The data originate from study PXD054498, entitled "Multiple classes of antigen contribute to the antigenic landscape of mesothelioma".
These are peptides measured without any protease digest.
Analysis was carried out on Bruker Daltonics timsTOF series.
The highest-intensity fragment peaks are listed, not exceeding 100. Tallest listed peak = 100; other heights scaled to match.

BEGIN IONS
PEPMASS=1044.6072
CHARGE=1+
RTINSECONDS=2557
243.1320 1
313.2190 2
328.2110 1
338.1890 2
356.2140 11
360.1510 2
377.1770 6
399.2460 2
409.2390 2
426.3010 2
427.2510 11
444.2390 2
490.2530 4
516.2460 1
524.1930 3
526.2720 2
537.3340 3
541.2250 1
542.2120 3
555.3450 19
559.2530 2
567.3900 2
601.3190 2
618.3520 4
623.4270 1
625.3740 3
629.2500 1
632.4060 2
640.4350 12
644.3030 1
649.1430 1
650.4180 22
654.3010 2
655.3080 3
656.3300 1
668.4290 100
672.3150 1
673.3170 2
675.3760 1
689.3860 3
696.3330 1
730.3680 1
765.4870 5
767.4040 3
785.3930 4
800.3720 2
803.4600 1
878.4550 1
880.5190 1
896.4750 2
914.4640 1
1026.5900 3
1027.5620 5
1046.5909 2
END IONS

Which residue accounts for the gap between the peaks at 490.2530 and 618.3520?
gap=128.0990; residue=lysine (K); residue mass=128.0950

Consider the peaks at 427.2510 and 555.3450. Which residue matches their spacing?
The observed gap, 128.0940, agrees with the residue mass of lysine (K), 128.0950.

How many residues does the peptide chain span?
9 amino acid residues.

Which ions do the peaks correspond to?
  243.1320 b2
  313.2190 internal-IAK
  356.2140 b3
  377.1770 y3
  409.2390 b4-H2O
  426.3010 internal-LIAK
  427.2510 b4
  490.2530 y4
  537.3340 b5-H2O
  555.3450 b5
  601.3190 y5-NH3
  618.3520 y5
  640.4350 a6
  650.4180 b6-H2O
  668.4290 b6
  689.3860 y6
  765.4870 b7
  1026.5900 precursor-H2O
  1027.5620 precursor-NH3

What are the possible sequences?
ELIAKIPNF
Probability: 0.99

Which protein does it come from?
Protein SET (SET, Q01105), residues 86 to 94; the same sequence is also encoded elsewhere (other genes: 1).

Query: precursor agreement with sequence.
Since the calculated m/z is 1044.6088, the error works out to -1.5 ppm.

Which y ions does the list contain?
y3, y4, y5 and y6.

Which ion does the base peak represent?
At m/z 668.4290 the ion is b6, which denotes the first 6 residues (ELIAKI), charge 1+.